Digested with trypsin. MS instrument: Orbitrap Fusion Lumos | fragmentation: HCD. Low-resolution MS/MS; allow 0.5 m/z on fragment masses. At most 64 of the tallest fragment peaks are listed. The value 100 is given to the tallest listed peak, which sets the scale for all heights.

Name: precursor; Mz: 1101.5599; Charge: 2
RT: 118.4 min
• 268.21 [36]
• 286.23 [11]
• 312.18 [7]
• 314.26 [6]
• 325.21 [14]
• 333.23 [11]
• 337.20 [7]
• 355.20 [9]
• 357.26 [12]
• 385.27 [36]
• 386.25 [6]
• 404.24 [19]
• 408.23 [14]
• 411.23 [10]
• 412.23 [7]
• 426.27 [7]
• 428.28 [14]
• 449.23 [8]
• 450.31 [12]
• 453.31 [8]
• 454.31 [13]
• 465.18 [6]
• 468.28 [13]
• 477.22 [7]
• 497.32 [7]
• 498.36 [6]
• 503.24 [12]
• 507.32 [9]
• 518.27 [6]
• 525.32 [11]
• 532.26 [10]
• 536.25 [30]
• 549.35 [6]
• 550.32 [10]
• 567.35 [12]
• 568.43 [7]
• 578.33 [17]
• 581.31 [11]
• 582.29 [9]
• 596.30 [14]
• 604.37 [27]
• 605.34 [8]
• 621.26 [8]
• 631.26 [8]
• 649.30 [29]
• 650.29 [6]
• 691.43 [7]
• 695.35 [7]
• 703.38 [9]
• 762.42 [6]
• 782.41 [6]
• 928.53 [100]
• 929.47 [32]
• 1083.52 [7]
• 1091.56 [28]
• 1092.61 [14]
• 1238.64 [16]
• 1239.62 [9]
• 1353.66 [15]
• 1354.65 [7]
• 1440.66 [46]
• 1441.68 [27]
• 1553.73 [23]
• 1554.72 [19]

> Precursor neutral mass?
The m/z less the proton mass (1.00728), all multiplied by 2, is 2201.105 Da.

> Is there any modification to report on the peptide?
Affirmative: trioxidation on C5.

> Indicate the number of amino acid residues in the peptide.
20 residues long.

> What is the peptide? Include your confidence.
* ATLVC[Trioxidation]LISDFYPGAVTVAWK (prob. 90%)

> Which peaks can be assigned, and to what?
333.23 y2
404.24 y3
503.24 y4
604.37 y5
703.38 y6
928.53 y9
1091.56 y10
1238.64 y11
1440.66 y13
1553.73 y14
286.23 b3
385.27 b4
536.25 b5
649.30 b6
762.42 b7
268.21 b3-18
518.27 b5-18
631.26 b6-18
357.26 a4
621.26 a6
1083.52 a10
1353.66 y12 or b12-18
605.34 y5 iso1
650.29 b6 iso1
929.47 y9 iso1
1239.62 y11 iso1
1441.68 y13 iso1
1554.72 y14 iso1